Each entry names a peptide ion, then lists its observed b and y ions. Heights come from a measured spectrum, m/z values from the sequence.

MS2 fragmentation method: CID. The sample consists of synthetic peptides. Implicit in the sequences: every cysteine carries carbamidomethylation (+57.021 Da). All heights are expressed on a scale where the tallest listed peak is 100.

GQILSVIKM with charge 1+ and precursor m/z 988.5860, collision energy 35
278.15 → 1 = y2+
299.17 → 20 = b3+
391.24 → 16 = y3+
412.26 → 31 = b4+
490.31 → 24 = y4+
499.29 → 13 = b5+
577.34 → 57 = y5+
598.36 → 100 = b6+
690.42 → 41 = y6+
711.44 → 78 = b7+
803.51 → 21 = y7+
839.53 → 25 = b8+
931.56 → 1 = y8+

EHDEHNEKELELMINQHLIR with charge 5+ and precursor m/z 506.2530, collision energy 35
175.12 → 10 = y1+
180.12 → 1 = y4+++
201.15 → 1 = y3++
222.81 → 1 = y5+++
256.09 → 1 = b4++
260.82 → 2 = y6+++
267.11 → 3 = b2+
269.68 → 14 = y4++
288.20 → 23 = y2+
298.52 → 4 = y7+++
324.62 → 10 = b5++
333.71 → 3 = y5++
342.20 → 15 = y8+++
379.89 → 20 = y9+++
381.64 → 1 = b6++
382.14 → 19 = b3+
383.49 → 4 = b9+++
390.73 → 46 = y6++
401.29 → 43 = y3+
421.19 → 6 = b10+++
422.90 → 3 = y10+++
446.17 → 7 = b7++
447.27 → 100 = y7++
460.60 → 8 = y11+++
464.20 → 6 = b11+++
501.90 → 1 = b12+++
511.18 → 1 = b4+
512.79 → 84 = y8++
538.35 → 39 = y4+
545.58 → 3 = b13+++
546.31 → 8 = y13+++
569.33 → 87 = y9++
574.73 → 3 = b9++
583.27 → 3 = b14+++
589.33 → 7 = y14+++
621.28 → 60 = b15+++
627.34 → 46 = y15+++
631.28 → 9 = b10++
633.85 → 28 = y10++
648.24 → 3 = b5+
666.40 → 10 = y5+
673.03 → 6 = y16+++
690.40 → 8 = y11++
695.80 → 6 = b11++
709.66 → 5 = b17+++
716.04 → 2 = y17+++
747.35 → 2 = b18+++
752.34 → 10 = b12++
754.92 → 6 = y12++
762.28 → 3 = b6+
780.45 → 16 = y6+
800.07 → 7 = y19+++
817.86 → 2 = b13++
818.96 → 2 = y13++
874.40 → 5 = b14++
883.49 → 1 = y14++
891.32 → 2 = b7+
893.53 → 5 = y7+
931.42 → 1 = b15++
995.45 → 1 = b16++
1024.57 → 1 = y8+
1073.56 → 1 = y17++
1120.52 → 1 = b18++
1131.07 → 1 = y18++
1148.46 → 1 = b9+
1199.60 → 1 = y19++
1261.54 → 1 = b10+

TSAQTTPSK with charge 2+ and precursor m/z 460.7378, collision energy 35
147.11 → 16 = y1+
189.09 → 1 = b2+
216.63 → 1 = y4++
234.14 → 3 = y2+
260.12 → 100 = b3+
366.70 → 2 = y7++
388.18 → 1 = b4+
410.21 → 1 = y8++
432.25 → 11 = y4+
489.23 → 1 = b5+
533.29 → 1 = y5+
590.28 → 10 = b6+
661.35 → 1 = y6+
732.39 → 1 = y7+
774.36 → 22 = b8+
819.42 → 1 = y8+

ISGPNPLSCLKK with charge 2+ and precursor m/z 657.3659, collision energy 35
201.12 → 1 = b2+
258.14 → 2 = b3+
275.21 → 4 = y2+
355.20 → 5 = b4+
388.29 → 3 = y3+
423.25 → 2 = y7++
469.24 → 5 = b5+
480.27 → 3 = y8++
528.80 → 23 = y9++
548.32 → 14 = y4+
557.31 → 100 = y10++
566.29 → 3 = b6+
584.31 → 1 = b11++
600.82 → 73 = y11++
635.35 → 20 = y5+
679.38 → 2 = b7+
748.44 → 6 = y6+
766.41 → 2 = b8+
845.49 → 43 = y7+
926.44 → 3 = b9+
959.53 → 5 = y8+
1039.52 → 8 = b10+
1056.59 → 5 = y9+
1113.61 → 9 = y10+
1167.62 → 10 = b11+
1200.64 → 3 = y11+

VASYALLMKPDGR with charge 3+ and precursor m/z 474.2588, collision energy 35
171.11 → 14 = b2+
174.09 → 1 = y3++
175.12 → 2 = y1+
222.61 → 1 = y4++
232.14 → 9 = y2+
258.14 → 2 = b3+
286.66 → 2 = y5++
347.17 → 1 = y3+
352.18 → 2 = y6++
408.72 → 3 = y7++
421.21 → 2 = b4+
444.22 → 9 = y4+
465.27 → 13 = y8++
489.28 → 2 = b9++
500.78 → 13 = y9++
572.32 → 2 = y5+
582.32 → 7 = y10++
595.32 → 2 = b11++
605.33 → 2 = b6+
625.83 → 100 = y11++
661.35 → 35 = y12++
703.36 → 1 = y6+
718.41 → 1 = b7+
816.44 → 1 = y7+
849.45 → 1 = b8+
929.52 → 1 = y8+
977.55 → 1 = b9+
1074.60 → 1 = b10+

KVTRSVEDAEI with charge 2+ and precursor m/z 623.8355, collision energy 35
228.17 → 1 = b2+
261.14 → 1 = y2+
286.68 → 1 = b5++
329.22 → 1 = b3+
332.18 → 1 = y3+
336.21 → 1 = b6++
400.73 → 2 = b7++
447.21 → 1 = y4+
458.25 → 14 = b8++
485.32 → 6 = b4+
493.77 → 11 = b9++
510.25 → 1 = y9++
558.29 → 100 = b10++
572.35 → 1 = b5+
576.25 → 1 = y5+
671.42 → 6 = b6+
675.32 → 1 = y6+
762.35 → 1 = y7+
800.46 → 11 = b7+
915.49 → 13 = b8+
918.45 → 1 = y8+
986.53 → 13 = b9+
1019.50 → 6 = y9+
1115.57 → 5 = b10+
1118.57 → 5 = y10+

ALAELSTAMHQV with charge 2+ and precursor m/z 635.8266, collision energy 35
185.13 → 6 = b2+
246.14 → 9 = y2+
256.17 → 9 = b3+
383.20 → 60 = y3+
385.21 → 27 = b4+
387.18 → 2 = y7++
498.29 → 51 = b5+
508.25 → 12 = y9++
513.26 → 16 = b10++
514.24 → 79 = y4+
543.77 → 46 = y10++
577.29 → 100 = b11++
585.28 → 78 = y5+
585.32 → 78 = b6+
600.31 → 23 = y11++
686.33 → 51 = y6+
686.37 → 51 = b7+
757.41 → 42 = b8+
773.36 → 100 = y7+
886.45 → 34 = y8+
888.45 → 38 = b9+
1015.49 → 19 = y9+
1025.51 → 25 = b10+
1086.52 → 20 = y10+
1153.57 → 5 = b11+

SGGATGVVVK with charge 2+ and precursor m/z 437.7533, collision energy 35
145.06 → 12 = b2+
147.11 → 9 = y1+
202.08 → 25 = b3+
246.18 → 12 = y2+
251.17 → 1 = y5++
273.12 → 40 = b4+
301.70 → 1 = y6++
337.22 → 1 = y7++
345.25 → 14 = y3+
365.73 → 3 = y8++
374.17 → 19 = b5+
394.24 → 4 = y9++
431.19 → 1 = b6+
444.32 → 3 = y4+
501.34 → 51 = y5+
530.26 → 6 = b7+
602.39 → 100 = y6+
629.33 → 10 = b8+
673.42 → 13 = y7+
728.39 → 22 = b9+
730.45 → 44 = y8+
787.47 → 4 = y9+

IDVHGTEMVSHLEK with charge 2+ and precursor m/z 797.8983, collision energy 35
229.12 → 1 = b2+
276.16 → 4 = y2+
328.19 → 1 = b3+
389.24 → 10 = y3+
422.22 → 1 = y7++
442.20 → 1 = b8++
465.25 → 21 = b4+
522.27 → 9 = b5+
526.30 → 10 = y4+
535.25 → 1 = b10++
537.27 → 1 = y9++
565.78 → 2 = y10++
603.78 → 10 = b11++
613.33 → 26 = y5+
623.31 → 7 = b6+
634.31 → 87 = y11++
660.32 → 11 = b12++
683.84 → 100 = y12++
712.40 → 13 = y6+
724.85 → 62 = b13++
741.36 → 14 = y13++
752.36 → 12 = b7+
843.44 → 19 = y7+
883.40 → 8 = b8+
972.48 → 16 = y8+
982.47 → 21 = b9+
1069.50 → 8 = b10+
1073.53 → 19 = y9+
1130.55 → 87 = y10+
1206.56 → 6 = b11+
1267.61 → 7 = y11+
1319.64 → 11 = b12+
1366.68 → 1 = y12+
1448.68 → 4 = b13+
1481.71 → 1 = y13+